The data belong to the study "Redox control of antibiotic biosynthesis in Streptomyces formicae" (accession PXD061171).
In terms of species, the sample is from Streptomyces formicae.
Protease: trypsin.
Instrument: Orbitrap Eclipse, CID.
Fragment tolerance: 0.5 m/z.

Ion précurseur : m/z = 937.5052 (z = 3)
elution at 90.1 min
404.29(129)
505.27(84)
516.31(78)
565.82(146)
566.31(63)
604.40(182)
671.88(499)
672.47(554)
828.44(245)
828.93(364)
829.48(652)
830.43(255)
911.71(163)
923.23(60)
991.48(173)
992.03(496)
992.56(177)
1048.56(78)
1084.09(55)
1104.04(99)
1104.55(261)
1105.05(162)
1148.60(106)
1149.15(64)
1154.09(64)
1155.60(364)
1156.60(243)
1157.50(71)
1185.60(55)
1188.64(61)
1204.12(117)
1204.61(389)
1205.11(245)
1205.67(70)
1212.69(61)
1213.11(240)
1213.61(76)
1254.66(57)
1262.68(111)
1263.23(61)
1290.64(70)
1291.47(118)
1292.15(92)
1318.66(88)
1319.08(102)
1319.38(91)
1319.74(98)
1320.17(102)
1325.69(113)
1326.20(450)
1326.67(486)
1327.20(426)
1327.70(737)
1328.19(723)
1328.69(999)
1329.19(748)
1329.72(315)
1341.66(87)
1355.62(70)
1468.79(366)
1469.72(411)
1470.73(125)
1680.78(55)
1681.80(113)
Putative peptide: (+304.21)-VTVPSWRPDLAEPNDLAEEVIR
Chance of being right: 0.99
Not ruled out: -
Explained intensity: 37% | Cleavages seen: 12 of 21 | Source protein: Phenylalanine--tRNA ligase beta subunit (pheT, A0A291Q3X9) | Position in protein: 458-479 | Protein's organism: Streptomyces formicae | Measured neutral mass: 2809.494 Da | Termini: one end was not made by the enzyme | Order taken from the database: P4-R7, P8-D9, A11-E12, P13-D15, A17-E18, V20-I21
Peak assignments: 404.29 b1, 505.27 b2, 516.31 y4, 565.82 b7(2+), 604.40 b3, 671.88 b9(2+), 828.93 b12(2+), 829.48 y7, 830.43 y7 M+1, 991.48 b15(2+), 1048.56 b16(2+), 1104.55 y19(2+), 1154.09 y20(2+), 1155.60 y10, 1156.60 y10 M+1, 1204.61 y21(2+), 1213.11 b19(2+), 1319.08 b21(2+), 1325.69 b9-NH3, 1355.62 y12, 1468.79 y13, 1469.72 y13 M+1, 1680.78 y15